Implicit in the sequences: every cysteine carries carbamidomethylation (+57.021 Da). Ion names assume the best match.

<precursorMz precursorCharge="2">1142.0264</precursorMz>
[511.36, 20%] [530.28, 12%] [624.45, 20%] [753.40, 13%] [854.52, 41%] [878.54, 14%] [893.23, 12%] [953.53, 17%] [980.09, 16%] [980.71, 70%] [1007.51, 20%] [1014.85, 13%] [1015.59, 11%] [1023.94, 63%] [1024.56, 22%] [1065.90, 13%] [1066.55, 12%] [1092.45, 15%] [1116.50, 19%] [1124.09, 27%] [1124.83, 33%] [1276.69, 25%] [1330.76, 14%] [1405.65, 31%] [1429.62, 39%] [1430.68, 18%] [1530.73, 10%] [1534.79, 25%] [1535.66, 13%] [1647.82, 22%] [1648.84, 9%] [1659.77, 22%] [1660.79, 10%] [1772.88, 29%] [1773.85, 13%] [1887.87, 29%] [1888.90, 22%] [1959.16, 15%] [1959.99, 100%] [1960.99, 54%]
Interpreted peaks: 511.36 is y4 | 624.45 is y5 | 753.40 is y6 | 854.52 is y7 | 878.54 is b9 | 953.53 is y8 | 980.71 is y17(2+) | 1007.51 is b10 | 1023.94 is y18(2+) | 1092.45 is y19(2+) | 1116.50 is y9 | 1276.69 is y10 | 1330.76 is b12 | 1405.65 is y11 | 1429.62 is b13 | 1430.68 is b13 iso1 | 1530.73 is b14 | 1534.79 is y12 | 1535.66 is y12 iso1 | 1647.82 is y13 | 1648.84 is y13 iso1 | 1659.77 is b15 | 1660.79 is b15 iso1 | 1772.88 is b16 | 1773.85 is b16 iso1 | 1887.87 is b17 | 1888.90 is b17 iso1 | 1959.99 is y17 | 1960.99 is y17 iso1
ID: VHSPSGALEECYVTEIDQDK(+6)
Probability correct: 0.99
Chemical formula: C90[13C]6H149N25O37S | Explained intensity: 81% | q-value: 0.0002 | Taxon: Mus musculus

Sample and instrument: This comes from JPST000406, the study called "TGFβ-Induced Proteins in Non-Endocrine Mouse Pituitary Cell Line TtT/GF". The biological material was derived from Mus musculus. Experimental condition: strain: TtT/GF; material: cultured cells; silac mix: vehicle (light) and TGFβ (heavy); fraction: fraction 3. The digesting enzyme was trypsin. Instrument | LTQ Orbitrap. Fragments were measured at unit resolution, so match them within 0.5 m/z.